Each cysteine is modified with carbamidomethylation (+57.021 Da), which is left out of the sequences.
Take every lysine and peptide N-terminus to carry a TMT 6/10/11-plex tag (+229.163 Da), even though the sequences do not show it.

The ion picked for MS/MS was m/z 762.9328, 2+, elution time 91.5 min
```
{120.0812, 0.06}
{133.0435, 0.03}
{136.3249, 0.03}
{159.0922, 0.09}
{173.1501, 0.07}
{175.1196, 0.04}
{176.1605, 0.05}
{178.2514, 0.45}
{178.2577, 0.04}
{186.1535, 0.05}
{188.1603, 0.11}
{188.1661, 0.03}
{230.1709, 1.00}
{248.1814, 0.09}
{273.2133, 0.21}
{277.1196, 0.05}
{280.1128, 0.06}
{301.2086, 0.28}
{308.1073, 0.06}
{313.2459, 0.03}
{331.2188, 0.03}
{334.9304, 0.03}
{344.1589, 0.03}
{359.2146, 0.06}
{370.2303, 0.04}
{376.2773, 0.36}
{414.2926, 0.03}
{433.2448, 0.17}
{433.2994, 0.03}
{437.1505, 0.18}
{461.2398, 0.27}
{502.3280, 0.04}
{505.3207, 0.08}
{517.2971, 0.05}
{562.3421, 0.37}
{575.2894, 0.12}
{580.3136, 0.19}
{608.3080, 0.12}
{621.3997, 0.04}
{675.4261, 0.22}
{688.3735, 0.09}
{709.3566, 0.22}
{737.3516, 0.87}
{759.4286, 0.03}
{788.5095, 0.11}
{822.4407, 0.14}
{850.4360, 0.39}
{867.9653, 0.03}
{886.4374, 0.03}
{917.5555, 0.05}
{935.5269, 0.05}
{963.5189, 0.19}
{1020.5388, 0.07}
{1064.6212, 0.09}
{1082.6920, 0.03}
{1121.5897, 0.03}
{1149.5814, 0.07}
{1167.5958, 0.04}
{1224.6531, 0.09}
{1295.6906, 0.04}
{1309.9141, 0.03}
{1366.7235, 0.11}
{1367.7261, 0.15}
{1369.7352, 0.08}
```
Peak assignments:
120.0812 → Imm-F
133.0435 → Imm-C(cam)
230.1709 → whole tag
273.2133 → a1
277.1196 → FE internal
280.1128 → CF-CO internal
301.2086 → b1
308.1073 → CF internal
376.2773 → y1
433.2448 → a2
437.1505 → CFE internal
461.2398 → b2
505.3207 → y2
562.3421 → y3
580.3136 → a3
608.3080 → b3
675.4261 → y4
709.3566 → a4
737.3516 → b4
788.5095 → y5
822.4407 → a5
850.4360 → b5
917.5555 → y6
935.5269 → a6
963.5189 → b6
1020.5388 → b7
1064.6212 → y7
1121.5897 → a8
1149.5814 → b8
1224.6531 → y8
Best match: ACFEIIGEK
ID confidence: very strong
Lower-ranked matches: nothing close
Calculated mass: 1523.8423 Da; Mass error: +5.7 ppm; Matched intensity: 73%; Backbone bonds with an ion: 8 of 8

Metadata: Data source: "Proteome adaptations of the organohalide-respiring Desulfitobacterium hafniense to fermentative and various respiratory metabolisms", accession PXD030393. This one is from Desulfitobacterium hafniense DCB-2. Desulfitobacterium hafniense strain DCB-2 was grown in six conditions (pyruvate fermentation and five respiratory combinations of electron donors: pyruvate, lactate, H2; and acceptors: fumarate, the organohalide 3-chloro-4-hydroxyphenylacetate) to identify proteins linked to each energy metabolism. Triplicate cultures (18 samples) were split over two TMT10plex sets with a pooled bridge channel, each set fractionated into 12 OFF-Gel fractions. Experimental condition: strain: DCB-2; material: cells; extract: OFF-Gel peptide fraction; fraction: 02. Proteins were proteolysed with trypsin. For these measurements the instrument was Orbitrap Fusion Lumos and fragmentation was done by HCD.